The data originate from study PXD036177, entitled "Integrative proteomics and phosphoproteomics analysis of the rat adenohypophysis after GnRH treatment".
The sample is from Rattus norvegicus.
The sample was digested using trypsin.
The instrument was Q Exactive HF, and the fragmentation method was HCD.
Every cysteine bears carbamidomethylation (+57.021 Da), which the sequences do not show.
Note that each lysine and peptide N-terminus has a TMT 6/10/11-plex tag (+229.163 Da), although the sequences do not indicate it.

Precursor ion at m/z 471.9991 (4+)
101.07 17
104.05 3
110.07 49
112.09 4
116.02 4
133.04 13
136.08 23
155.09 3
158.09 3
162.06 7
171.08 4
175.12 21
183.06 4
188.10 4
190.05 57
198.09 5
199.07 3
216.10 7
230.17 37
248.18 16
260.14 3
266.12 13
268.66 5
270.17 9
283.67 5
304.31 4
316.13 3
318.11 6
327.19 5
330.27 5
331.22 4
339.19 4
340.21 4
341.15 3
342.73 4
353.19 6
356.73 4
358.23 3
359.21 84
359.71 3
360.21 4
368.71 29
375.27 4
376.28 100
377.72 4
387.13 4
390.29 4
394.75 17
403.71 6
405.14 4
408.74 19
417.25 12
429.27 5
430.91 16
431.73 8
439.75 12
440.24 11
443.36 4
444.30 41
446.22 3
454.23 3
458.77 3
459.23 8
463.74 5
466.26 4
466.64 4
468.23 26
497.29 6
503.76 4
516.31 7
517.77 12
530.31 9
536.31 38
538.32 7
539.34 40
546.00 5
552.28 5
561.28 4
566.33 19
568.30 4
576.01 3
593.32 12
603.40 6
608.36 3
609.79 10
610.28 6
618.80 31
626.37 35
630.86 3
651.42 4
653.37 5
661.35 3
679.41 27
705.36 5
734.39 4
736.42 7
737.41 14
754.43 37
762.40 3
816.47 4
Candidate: HSNHTEVSDLCK [firm]
Modifications: only the fixed ones | Molecular formula: C73[13C]8H131N21[15N]2O26S | Precursor mass error: +5.7 ppm | Explained intensity: 31% | Cleavages seen: 9 of 11 | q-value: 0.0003 | Order not shown by the fragments: H1-N3
Ion assignments: imm H at 110.07 | imm C(cam) at 133.04 | tag ion at 230.17 | y2-NH3++ at 260.14 | y2++ at 268.66 | b4++ at 353.19 | y1 at 376.28 | b5++ at 403.71 | b6-H2O++ at 459.23 | b6++ at 468.23 | b7++ at 517.77 | y2 at 536.31 | b8-H2O++ at 552.28 | b8++ at 561.28 | b3 at 568.30 | b9-H2O++ at 609.79 | b9-NH3++ at 610.28 | b9++ at 618.80 | b4 at 705.36